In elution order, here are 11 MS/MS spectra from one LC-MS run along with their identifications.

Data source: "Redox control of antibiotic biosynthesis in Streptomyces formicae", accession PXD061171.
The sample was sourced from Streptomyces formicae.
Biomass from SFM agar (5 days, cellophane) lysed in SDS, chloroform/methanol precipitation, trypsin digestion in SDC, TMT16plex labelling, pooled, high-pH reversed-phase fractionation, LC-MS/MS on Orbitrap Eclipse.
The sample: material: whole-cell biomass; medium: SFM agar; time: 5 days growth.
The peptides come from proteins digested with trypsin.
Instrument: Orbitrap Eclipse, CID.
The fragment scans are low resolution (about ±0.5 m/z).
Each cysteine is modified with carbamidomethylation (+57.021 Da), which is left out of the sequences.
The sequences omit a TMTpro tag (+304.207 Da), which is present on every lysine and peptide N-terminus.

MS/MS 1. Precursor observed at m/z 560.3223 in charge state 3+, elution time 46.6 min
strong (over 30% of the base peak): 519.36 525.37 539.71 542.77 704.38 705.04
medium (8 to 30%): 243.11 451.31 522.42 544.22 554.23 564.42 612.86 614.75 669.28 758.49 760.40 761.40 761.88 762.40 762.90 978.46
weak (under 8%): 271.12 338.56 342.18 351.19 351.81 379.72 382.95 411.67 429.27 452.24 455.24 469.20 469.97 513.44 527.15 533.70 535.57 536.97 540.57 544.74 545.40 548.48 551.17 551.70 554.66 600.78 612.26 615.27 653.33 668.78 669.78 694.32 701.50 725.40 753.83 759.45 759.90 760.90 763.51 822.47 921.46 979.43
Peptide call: CTQQVGHLK
Conf.: 90%
Also possible: none
Precursor mass error: -1.8 ppm; Bonds covered: 6 of 8; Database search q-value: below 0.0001; Source protein: Chorismate mutase I (KY5_1980c, A0A291Q628); Precursor neutral mass: 1677.945 Da
What each peak is: y3 2+ = 351.19, y4 2+ = 379.72, b4 2+ = 411.67, y5 2+ = 429.27, y1 = 451.31, precursor-H2O 3+ = 554.23, y2 = 564.42, b8 2+ = 614.75, b3 = 694.32, y3 = 701.50, y4 = 758.49, y4 M+1 = 759.45, b4 = 822.47, b5 = 921.46, b6 = 978.46, b6 M+1 = 979.43

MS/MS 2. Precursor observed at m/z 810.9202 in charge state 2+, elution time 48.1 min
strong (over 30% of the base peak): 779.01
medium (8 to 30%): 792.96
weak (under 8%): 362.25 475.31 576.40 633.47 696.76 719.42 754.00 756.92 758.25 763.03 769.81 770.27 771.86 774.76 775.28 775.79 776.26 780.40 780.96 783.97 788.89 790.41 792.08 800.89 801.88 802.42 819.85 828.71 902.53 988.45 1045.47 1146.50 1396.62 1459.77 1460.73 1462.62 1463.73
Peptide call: GLTGPTAPGEM(ox)NR
Conf.: 90%
Also possible: none
Precursor mass error: -0.2 ppm; Bonds covered: 5 of 12; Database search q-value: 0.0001; Source protein: Putative secreted solute-binding protein (KY5_3679c, A0A291QB37); Precursor neutral mass: 1619.826 Da
What each peak is: b1 = 362.25, b2 = 475.31, b3 = 576.40, b4 = 633.47, y6 = 719.42, precursor-H2O 2+ = 801.88, b7 = 902.53, y10 = 1045.47, y11 = 1146.50

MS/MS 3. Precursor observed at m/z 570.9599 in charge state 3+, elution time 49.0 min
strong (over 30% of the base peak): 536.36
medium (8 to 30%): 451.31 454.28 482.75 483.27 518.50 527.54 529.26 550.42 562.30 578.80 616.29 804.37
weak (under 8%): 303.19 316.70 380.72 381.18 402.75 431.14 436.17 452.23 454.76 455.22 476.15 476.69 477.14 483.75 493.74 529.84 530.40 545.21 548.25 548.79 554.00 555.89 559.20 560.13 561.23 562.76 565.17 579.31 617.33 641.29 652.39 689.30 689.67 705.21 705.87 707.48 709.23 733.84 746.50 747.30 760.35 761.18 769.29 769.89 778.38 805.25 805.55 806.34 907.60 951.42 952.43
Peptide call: GAQAQFGMGQQGAR
Conf.: 90%
Also possible: none
Precursor mass error: -0.8 ppm; Bonds covered: 7 of 13; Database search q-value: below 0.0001; Source protein: DUF124 domain-containing protein (KY5_5318, A0A291QFP7); Precursor neutral mass: 1709.858 Da
What each peak is: y3 = 303.19, y4 = 431.14, b6 2+ = 454.28, y9 2+ = 476.15, b7 2+ = 482.75, y5 = 559.20, y6 = 616.29, y7 = 747.30, b5 = 760.35, b5 M+1 = 761.18, y8 = 804.37, y8 M+1 = 805.25, y9 = 951.42

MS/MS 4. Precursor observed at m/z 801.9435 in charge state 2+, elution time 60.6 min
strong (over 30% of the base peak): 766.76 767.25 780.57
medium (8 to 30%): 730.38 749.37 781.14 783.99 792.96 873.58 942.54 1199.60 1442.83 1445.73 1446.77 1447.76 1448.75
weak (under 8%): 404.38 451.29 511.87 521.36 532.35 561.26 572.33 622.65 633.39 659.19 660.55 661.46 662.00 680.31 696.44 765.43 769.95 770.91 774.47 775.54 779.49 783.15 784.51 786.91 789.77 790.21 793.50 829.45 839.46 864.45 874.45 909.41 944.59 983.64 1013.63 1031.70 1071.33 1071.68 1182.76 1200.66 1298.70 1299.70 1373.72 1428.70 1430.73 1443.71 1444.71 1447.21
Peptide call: VQELVASPNGER
Conf.: 99%
Also possible: none
Precursor mass error: +1.7 ppm; Bonds covered: 9 of 11; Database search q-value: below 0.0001; Source protein: Tricorn protease homolog (KY5_3368, A0A291QA38); Precursor neutral mass: 1601.872 Da
What each peak is: b1 = 404.38, b2 = 532.35, y5 = 572.33, a3 = 633.39, b3 = 661.46, y7 = 730.38, b4 = 774.47, precursor-H2O 2+ = 792.96, y8 = 829.45, b5 = 873.58, b5 M+1 = 874.45, y9 = 942.54, b6 = 944.59, b7-H2O = 1013.63, b7 = 1031.70, y10 = 1071.68, y11 = 1199.60, y11 M+1 = 1200.66, b10 = 1299.70, b11 = 1428.70

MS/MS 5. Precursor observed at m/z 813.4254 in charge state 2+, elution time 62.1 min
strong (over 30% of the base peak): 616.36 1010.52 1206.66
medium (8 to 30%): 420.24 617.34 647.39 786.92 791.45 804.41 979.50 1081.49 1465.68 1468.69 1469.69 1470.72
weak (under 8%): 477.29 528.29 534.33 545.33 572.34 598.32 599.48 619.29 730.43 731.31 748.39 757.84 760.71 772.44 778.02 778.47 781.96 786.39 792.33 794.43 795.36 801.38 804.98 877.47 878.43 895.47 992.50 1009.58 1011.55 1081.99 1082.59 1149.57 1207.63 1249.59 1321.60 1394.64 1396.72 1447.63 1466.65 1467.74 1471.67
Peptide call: DGGITFDAPATTR
Conf.: 99%
Also possible: none
Precursor mass error: -1.2 ppm; Bonds covered: 8 of 12; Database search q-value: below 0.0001; Source protein: DUF306 domain-containing protein (KY5_3889c, A0A291QBP1); Precursor neutral mass: 1624.836 Da
What each peak is: b1 = 420.24, b2 = 477.29, y5-NH3 = 528.29, b3 = 534.33, y5 = 545.33, y6-H2O = 598.32, y6-H2O M+1 = 599.48, y6 = 616.36, y6 M+1 = 617.34, b4 = 647.39, b5-H2O = 730.43, y7 = 731.31, b5 = 748.39, precursor-H2O 2+ = 804.41, b6-H2O = 877.47, y8 = 878.43, b6 = 895.47, y9 = 979.50, b7-H2O = 992.50, b7 = 1010.52, b7 M+1 = 1011.55, b8 = 1081.49, y12 = 1206.66, y12 M+1 = 1207.63

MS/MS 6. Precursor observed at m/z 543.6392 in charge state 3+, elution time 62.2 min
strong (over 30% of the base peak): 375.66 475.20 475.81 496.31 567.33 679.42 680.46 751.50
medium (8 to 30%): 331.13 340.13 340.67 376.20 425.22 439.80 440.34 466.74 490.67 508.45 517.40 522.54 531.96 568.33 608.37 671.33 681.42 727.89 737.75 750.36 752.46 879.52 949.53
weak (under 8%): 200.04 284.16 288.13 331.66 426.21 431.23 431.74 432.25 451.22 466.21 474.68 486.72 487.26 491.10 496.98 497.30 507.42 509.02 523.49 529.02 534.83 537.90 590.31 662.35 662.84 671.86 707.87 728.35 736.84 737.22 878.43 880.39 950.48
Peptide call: DSTAAQALAAHLR
Conf.: 99%
Also possible: none
Precursor mass error: -0.5 ppm; Bonds covered: 11 of 12; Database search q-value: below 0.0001; Source protein: Uncharacterized protein (KY5_6372, A0A291QHV7); Precursor neutral mass: 1627.896 Da
What each peak is: y5 2+ = 284.16, y2 = 288.13, y6 2+ = 340.67, y7 2+ = 376.20, y3 = 425.22, y3 M+1 = 426.21, b6 2+ = 439.80, b7 2+ = 475.20, y4 = 496.31, b2 = 507.42, b8 2+ = 531.96, y5 = 567.33, y5 M+1 = 568.33, b3-H2O = 590.31, b3 = 608.37, b11 2+ = 671.33, b4 = 679.42, y6 = 680.46, y6 M+1 = 681.42, b12 2+ = 727.89, b5 = 750.36, y7 = 751.50, y7 M+1 = 752.46, b6 = 878.43, y8 = 879.52, y8 M+1 = 880.39, b7 = 949.53

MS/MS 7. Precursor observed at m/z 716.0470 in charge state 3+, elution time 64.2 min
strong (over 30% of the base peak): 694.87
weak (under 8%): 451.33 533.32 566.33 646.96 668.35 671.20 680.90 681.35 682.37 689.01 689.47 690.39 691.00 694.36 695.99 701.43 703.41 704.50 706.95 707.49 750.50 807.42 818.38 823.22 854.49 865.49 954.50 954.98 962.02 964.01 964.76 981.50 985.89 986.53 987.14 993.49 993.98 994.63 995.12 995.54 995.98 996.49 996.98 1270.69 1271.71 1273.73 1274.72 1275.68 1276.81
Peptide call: LDRPPM(ox)NALDIATQDR
Conf.: 90%
Also possible: none
Precursor mass error: +0.9 ppm; Bonds covered: 4 of 15; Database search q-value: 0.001; Precursor neutral mass: 2145.119 Da
What each peak is: y12 2+ = 680.90, b3 = 689.47, y6 = 703.41, b15 2+ = 986.53

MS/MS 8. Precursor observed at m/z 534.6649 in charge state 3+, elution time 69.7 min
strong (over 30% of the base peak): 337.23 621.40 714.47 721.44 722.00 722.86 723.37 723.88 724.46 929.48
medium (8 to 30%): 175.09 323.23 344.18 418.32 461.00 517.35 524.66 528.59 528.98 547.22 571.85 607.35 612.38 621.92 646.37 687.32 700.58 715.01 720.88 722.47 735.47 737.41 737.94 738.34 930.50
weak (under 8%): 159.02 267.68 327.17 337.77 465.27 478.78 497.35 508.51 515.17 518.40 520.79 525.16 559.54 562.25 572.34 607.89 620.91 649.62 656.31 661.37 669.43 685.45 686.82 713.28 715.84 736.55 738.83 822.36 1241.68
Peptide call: IVRPSVVSVWR
Conf.: 99%
Also possible: none
Precursor mass error: -0.6 ppm; Bonds covered: 8 of 10; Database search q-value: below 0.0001; Source protein: Phosphatase (KY5_4167, A0A291QCK8); Precursor neutral mass: 1600.973 Da
What each peak is: Imm-W = 159.02, y1 = 175.09, b3 2+ = 337.23, y2-NH3 = 344.18, b1 = 418.32, y8 2+ = 465.27, b6 2+ = 478.78, b2 = 517.35, b7 2+ = 528.59, y4 = 547.22, b8 2+ = 571.85, b9-H2O 2+ = 612.38, b9 2+ = 621.40, y5 = 646.37, b10 2+ = 714.47, y8 = 929.48, y8 M+1 = 930.50, b9 = 1241.68

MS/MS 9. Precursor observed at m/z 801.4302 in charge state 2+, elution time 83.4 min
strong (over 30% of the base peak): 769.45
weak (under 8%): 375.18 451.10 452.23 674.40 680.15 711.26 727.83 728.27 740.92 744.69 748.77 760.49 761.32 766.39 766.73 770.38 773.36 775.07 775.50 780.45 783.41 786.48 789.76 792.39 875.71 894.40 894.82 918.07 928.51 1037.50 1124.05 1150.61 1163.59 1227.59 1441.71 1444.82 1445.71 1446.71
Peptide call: M(ox)LFSEALDTVR
Conf.: 90%
Also possible: none
Precursor mass error: +0.2 ppm; Bonds covered: 2 of 10; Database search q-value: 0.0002; Precursor neutral mass: 1600.846 Da
What each peak is: y3 = 375.18, y6 = 674.40, precursor-H2O 2+ = 792.39, b5 = 928.51, b8 = 1227.59

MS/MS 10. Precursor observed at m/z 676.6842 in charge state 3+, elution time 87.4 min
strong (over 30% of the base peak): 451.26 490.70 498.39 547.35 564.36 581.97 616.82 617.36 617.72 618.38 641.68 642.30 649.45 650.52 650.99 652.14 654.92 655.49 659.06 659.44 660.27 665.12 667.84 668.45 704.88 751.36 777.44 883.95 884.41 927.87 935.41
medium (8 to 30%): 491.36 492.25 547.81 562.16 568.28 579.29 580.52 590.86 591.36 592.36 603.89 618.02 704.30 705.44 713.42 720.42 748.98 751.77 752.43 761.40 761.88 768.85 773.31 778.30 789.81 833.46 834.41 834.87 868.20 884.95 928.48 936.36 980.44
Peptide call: AGEGDVFISAGVEMVSR
Conf.: 90%
Also possible: none
Precursor mass error: -0.5 ppm; Bonds covered: 11 of 16; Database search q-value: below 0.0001; Source protein: 3-ketoacyl-CoA thiolase, Acetyl-CoA acetyltransferase (KY5_3277, A0A291Q9Z2); Precursor neutral mass: 2027.031 Da
What each peak is: y4 = 492.25, b8 2+ = 547.35, b3 = 562.16, b9 2+ = 590.86, b11 2+ = 654.92, b12 2+ = 704.30, y6 = 720.42, b13 2+ = 768.85, y7 = 777.44, y7 M+1 = 778.30, b6 = 833.46, b15 2+ = 884.41, b16 2+ = 927.87, y9 = 935.41, y9 M+1 = 936.36, b7 = 980.44

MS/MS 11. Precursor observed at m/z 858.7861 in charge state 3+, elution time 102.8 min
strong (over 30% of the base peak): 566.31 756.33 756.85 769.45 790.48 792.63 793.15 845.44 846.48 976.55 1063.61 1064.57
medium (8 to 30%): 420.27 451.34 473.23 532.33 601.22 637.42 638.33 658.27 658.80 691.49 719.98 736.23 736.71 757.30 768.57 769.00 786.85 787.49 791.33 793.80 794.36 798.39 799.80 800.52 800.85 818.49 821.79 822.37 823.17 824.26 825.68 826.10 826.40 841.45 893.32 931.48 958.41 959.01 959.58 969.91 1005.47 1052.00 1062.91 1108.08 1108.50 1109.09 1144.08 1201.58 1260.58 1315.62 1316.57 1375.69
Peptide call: LCLVWSPVDPLCEEVIANR
Conf.: 90%
Also possible: none
Precursor mass error: +2.3 ppm; Bonds covered: 10 of 18; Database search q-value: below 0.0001; Source protein: Exoenzymes regulatory protein AepA (KY5_6450c, A0A291QIT0); Precursor neutral mass: 2573.336 Da
What each peak is: y4 = 473.23, y10 2+ = 601.22, y11 2+ = 658.80, b3 = 691.49, b10 2+ = 736.71, y13 2+ = 756.85, b4 = 790.48, b4 M+1 = 791.33, b11 2+ = 793.15, y14 2+ = 799.80, y15 2+ = 893.32, b5 = 976.55, b6 = 1063.61, b6 M+1 = 1064.57, b16 2+ = 1108.08, y11 = 1315.62